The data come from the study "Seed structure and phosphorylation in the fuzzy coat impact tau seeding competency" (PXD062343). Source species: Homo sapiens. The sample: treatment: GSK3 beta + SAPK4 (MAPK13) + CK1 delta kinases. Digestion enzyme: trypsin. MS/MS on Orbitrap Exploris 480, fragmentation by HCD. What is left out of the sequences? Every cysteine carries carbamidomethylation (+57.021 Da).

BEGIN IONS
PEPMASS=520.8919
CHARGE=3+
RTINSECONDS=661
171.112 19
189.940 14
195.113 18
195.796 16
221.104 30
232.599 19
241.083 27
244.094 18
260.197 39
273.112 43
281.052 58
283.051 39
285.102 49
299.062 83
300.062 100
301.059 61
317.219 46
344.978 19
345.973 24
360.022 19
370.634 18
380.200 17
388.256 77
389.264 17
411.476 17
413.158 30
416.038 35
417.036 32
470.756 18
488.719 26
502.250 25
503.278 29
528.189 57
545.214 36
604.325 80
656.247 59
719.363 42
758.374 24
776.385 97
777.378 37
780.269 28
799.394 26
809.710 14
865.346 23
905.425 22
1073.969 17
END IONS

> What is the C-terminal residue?
K, that is, lysine.

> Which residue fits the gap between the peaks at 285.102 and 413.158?
Subtraction gives 128.056, which matches the residue mass of glutamine (Q) (128.059).

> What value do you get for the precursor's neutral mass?
A neutral mass of 1559.654 Da follows from (m/z − 1.00728) × 3.

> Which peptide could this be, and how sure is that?
M(+15.99)HQDQEGDTDAGLK (probable) / MH(+15.99)QDQEGDTDAGLK (outside chance)

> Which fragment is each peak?
* 260.197 = y2
* 317.219 = y3
* 388.256 = y4
* 503.278 = y5
* 604.325 = y6
* 719.363 = y7
* 776.385 = y8
* 905.425 = y9
* 285.102 = b2
* 413.158 = b3
* 528.189 = b4
* 656.247 = b5
* 758.374 = y8-H2O
* 221.104 = b2-CH4SO
* 244.094 = internal DAG

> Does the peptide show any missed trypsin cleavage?
Zero.